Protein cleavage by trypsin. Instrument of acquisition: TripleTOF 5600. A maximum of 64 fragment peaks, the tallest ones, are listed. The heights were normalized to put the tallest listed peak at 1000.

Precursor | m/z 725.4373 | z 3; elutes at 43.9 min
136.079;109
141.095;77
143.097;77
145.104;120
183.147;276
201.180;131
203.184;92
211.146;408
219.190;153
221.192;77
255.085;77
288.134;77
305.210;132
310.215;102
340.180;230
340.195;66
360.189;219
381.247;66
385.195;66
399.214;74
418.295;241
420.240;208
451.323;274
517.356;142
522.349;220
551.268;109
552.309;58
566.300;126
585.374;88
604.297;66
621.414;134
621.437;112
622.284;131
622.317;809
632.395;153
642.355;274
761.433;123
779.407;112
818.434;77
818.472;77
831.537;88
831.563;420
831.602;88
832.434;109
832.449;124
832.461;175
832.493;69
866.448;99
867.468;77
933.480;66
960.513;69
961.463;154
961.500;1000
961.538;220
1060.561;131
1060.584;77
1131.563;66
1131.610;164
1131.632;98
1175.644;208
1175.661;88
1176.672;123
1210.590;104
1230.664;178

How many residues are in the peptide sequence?
Its length is 15 residues.

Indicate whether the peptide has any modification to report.
Yes, as follows: an iTRAQ 8-plex tag on the N-terminus and an iTRAQ 8-plex tag on K15.

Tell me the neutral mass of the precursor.
(m/z − 1.00728) × 3 = 2173.290 Da.

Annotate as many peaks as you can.
451.323 [y1] | 522.349 [y2] | 621.414 [y3] | 831.563 [y5] | 420.240 [b1] | 622.317 [b3] | 832.449 [b5] | 961.500 [b6] | 1060.561 [b7] | 1131.610 [b8] | 1230.664 [b9] | 604.297 [b3-H2O] | 310.215 [int(VLP)] | 381.247 [int(AVLP)] | 305.210 [intact tag]

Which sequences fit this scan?
[+304.2054]-DMAPIEVAVLPLVAK[+304.2054] [99%]

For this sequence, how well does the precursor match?
We calculate m/z 725.4408, so the error is -4.8 ppm.

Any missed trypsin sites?
The peptide contains none.

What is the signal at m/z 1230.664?
It is b9 at m/z 1230.664: the first 9 residues (DMAPIEVAV), charge 1+.

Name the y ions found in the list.
y1, y2, y3 and y5.